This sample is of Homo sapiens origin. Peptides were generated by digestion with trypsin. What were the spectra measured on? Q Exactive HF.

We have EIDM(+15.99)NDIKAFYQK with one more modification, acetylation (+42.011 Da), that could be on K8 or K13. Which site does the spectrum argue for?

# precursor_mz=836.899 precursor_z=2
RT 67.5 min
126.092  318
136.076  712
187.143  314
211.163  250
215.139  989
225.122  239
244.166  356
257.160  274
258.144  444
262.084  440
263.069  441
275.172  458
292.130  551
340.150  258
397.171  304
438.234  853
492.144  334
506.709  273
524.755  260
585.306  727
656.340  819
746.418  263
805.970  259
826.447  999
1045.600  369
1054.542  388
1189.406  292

y3+ at 438.234, y4+ at 585.306 and y5+ at 656.340 can be explained by K8 but not by K13. The site is K8, and the peptide is written EIDM(+15.99)NDIK(+42.01)AFYQK.

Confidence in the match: confident
Peak labels: y2+ at 275.172 | y3+ at 438.234 | y4+ at 585.306 | y5+ at 656.340 | y6+ at 826.447 | y8+ at 1054.542 | y2-H2O+ at 257.160 | y2-NH3+ at 258.144 | b2-H2O+ at 225.122 | b3-H2O+ at 340.150 | a2+ at 215.139 | int(M(+15.99)N) at 262.084 | int(DM(+15.99)) at 263.069 | int(YQ) at 292.130 | K(ac)-NH3 immonium at 126.092 | Y immonium at 136.076